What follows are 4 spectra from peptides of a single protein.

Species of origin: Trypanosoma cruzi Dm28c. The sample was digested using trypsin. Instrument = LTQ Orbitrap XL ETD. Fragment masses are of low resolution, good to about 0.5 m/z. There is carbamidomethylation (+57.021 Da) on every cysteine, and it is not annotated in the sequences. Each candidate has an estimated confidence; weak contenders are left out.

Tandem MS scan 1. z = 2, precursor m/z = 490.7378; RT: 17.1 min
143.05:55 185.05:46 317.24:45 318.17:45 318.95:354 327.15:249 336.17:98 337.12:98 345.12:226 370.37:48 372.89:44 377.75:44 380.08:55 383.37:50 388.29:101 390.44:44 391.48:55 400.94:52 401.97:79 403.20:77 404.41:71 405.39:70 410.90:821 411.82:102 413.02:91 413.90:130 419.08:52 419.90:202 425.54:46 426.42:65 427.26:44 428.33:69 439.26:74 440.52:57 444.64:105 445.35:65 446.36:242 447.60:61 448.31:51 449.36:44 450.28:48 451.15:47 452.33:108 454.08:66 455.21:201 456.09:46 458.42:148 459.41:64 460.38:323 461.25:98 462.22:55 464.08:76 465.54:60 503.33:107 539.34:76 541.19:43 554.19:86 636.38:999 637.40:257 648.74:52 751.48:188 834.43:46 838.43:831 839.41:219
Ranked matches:
- AASDPSYAAK, probability 99%
Ion assignments:
ion	m/z
y6	636.38
y8	838.43
y8-H2O^2+	410.90
y6^2+	318.95
y6 iso1	637.40
b4-H2O	327.15
y9-H2O^2+	446.36
b4	345.12
y8 iso1	839.41
y8^2+	419.90
y9^2+	455.21
y7	751.48
y4	452.33
y5	539.34
b2	143.05
b9	834.43
a4	317.24

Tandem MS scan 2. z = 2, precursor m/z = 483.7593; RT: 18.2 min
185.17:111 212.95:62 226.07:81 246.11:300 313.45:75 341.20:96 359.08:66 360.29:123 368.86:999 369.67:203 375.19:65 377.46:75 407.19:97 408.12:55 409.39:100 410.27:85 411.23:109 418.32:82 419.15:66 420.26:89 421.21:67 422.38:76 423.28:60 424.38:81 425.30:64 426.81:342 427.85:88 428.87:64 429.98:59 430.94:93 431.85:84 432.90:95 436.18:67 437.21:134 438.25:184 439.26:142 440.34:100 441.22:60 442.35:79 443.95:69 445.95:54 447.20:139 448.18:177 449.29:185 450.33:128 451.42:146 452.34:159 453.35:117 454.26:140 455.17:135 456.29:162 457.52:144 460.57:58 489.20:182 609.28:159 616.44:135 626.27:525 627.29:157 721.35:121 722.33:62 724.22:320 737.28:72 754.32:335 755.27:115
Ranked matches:
- LVQHNEAR, probability 99%
Ion assignments:
ion	m/z
y6-H2O^2+	368.86
y5	626.27
y6	754.32
y2	246.11
y4	489.20
y5-NH3	609.28
y5 iso1	627.29
b6	721.35
y6 iso1	755.27
a2	185.17
b3	341.20
y6-NH3	737.28
y3	375.19
b2	212.95
b6 iso1	722.33

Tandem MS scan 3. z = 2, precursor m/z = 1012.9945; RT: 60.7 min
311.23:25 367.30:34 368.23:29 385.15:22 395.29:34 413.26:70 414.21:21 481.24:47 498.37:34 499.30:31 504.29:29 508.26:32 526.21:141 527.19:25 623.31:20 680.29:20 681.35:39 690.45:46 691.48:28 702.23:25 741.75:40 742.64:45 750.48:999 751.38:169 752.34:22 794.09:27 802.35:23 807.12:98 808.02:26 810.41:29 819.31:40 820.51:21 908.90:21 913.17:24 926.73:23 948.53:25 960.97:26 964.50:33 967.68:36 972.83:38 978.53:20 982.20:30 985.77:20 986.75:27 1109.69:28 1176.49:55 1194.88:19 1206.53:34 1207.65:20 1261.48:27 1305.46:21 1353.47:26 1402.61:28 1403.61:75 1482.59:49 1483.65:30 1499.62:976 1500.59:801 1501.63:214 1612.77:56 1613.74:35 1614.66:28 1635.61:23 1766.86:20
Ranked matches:
- ELGLLPPEEEVEWNENK, probability 99%
Ion assignments:
ion	m/z
y12^2+	750.48
y12	1499.62
y12 iso1	1500.59
b5	526.21
y13^2+	807.12
b4	413.26
y13	1612.77
y9	1176.49
y12-NH3	1482.59
y6	819.31
y13 iso1	1613.74
a5	498.37
b11	1206.53
b4-H2O	395.29
b5-H2O	508.26
y12-NH3 iso1	1483.65
y4	504.29
y11	1402.61
y16^2+	948.53
b5 iso1	527.19
y6-NH3	802.35
a4	385.15
b4 iso1	414.21
y6 iso1	820.51
y10	1305.46
b9	978.53
b6	623.31
b11 iso1	1207.65

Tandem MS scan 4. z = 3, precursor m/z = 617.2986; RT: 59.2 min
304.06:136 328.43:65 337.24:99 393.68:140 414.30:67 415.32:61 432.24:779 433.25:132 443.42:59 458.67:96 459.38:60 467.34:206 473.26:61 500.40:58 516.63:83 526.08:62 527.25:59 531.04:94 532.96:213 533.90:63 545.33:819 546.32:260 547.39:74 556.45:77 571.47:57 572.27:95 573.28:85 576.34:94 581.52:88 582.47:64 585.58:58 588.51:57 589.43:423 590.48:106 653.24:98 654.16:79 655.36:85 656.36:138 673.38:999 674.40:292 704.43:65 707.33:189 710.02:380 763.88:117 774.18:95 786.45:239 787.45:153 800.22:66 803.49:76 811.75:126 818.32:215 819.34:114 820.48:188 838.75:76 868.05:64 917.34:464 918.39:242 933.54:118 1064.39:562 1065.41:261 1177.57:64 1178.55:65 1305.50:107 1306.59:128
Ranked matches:
- LDDEESEVFLQIQER, probability 99%
Ion assignments:
ion	m/z
y5	673.38
y4	545.33
y3	432.24
b9	1064.39
b8	917.34
b10^2+	589.43
b12^2+	710.02
y5 iso1	674.40
b9 iso1	1065.41
y4 iso1	546.32
b8 iso1	918.39
y6	786.45
b7	818.32
b9^2+	532.96
y7^2+	467.34
y6 iso1	787.45
y6^2+	393.68
y5-NH3	656.36
y2	304.06
y3 iso1	433.25
y13^2+	811.75
y7	933.54
b7 iso1	819.34
b11	1305.50
y5^2+	337.24
b11^2+	653.24
b13^2+	774.18
y9^2+	581.52
y5-H2O	655.36
y3-H2O	414.30
b7-H2O	800.22
b10	1177.57
b4	473.26
b8^2+	459.38

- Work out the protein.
  Uncharacterized protein (TCDM_05339, V5AZ24).

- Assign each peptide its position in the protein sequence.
  ELGLLPPEEEVEWNENK (60-76), LDDEESEVFLQIQER (86-100), LVQHNEAR (169-176), AASDPSYAAK (221-230).

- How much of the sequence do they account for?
  Coverage by residue: 50 of 299 (17%).